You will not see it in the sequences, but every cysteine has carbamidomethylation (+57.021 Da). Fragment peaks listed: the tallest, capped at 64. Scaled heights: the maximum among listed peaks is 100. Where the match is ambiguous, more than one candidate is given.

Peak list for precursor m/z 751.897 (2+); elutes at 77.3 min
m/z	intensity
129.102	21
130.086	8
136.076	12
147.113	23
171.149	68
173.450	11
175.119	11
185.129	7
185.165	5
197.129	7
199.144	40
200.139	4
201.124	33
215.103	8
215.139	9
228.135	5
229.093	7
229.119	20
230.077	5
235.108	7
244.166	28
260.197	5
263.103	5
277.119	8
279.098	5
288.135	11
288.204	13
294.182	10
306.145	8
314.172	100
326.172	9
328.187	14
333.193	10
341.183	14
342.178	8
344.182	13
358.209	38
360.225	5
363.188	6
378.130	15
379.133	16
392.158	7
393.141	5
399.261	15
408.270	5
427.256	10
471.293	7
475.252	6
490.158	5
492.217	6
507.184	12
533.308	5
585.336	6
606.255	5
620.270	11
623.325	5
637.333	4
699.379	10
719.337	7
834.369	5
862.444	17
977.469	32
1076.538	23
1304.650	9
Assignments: 147.113 = y1 +K, 244.166 = y2 +P, 358.209 = y3 +N, 471.293 = y4 +I, 585.336 = y5 +N, 699.379 = y6 +N, 862.444 = y7 +Y, 977.469 = y8 +D, 1076.538 = y9 +V, 1304.650 = y11 +DI, 199.144 = b2 +VV, 314.172 = b3 +D, 427.256 = b4 +I, 129.102 = y1-H2O, 130.086 = y1-NH3, 341.183 = y3-NH3, 171.149 = a2, 399.261 = a4, 200.139 = int. NI-CO, 201.124 = int. DI-CO, 215.103 = int. VD, 228.135 = int. NI, 229.093 = int. NN, 229.119 = int. DI, 279.098 = int. DY, 328.187 = int. VDI, 342.178 = int. NNI, 392.158 = int. YNN, 393.141 = int. DYN, 507.184 = int. DYNN, 136.076 = Imm-Y
Best candidate: VVDIVDYNNINPK
How sure: 0.99
Not ruled out: none found
Mods: none
Formula: C67H107N17O22
Theoretical neutral mass: 1501.7777 Da
Explained intensity: 70%
Cleavages seen: 11 of 12
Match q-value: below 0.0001
From protein: Peptidase, M23 family (HMPREF0397_0565, D5RBI0)
Protein positions: 162-174
Taxon: Fusobacterium nucleatum
Measured neutral mass: 1501.779 Da
Order not fixed by the main ion series: none

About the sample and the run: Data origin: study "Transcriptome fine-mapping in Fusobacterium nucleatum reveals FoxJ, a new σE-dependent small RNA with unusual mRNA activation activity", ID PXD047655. organism=Fusobacterium nucleatum subsp. nucleatum ATCC 23726. Experimental condition: strain: ATCC 23726; material: cells; genome: NZ_CP028109.1. Digestion of the proteins employed trypsin. MS2 spectra: HCD, acquired on Orbitrap Fusion.